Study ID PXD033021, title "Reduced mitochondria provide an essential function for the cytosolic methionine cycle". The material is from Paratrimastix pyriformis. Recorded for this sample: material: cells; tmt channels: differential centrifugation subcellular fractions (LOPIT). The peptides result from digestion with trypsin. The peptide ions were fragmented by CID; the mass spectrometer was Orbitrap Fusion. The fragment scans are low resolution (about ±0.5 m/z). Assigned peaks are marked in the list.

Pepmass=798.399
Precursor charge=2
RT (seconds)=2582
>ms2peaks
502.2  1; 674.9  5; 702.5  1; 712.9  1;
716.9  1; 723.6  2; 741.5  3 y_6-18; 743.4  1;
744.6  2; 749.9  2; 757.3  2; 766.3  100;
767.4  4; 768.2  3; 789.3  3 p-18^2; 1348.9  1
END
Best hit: [TMT6plex]-SM[Oxidation]SSAQQEEVVR, probability 60%; else another sequence or form, probability 40%
Observed mass: 1594.783 Da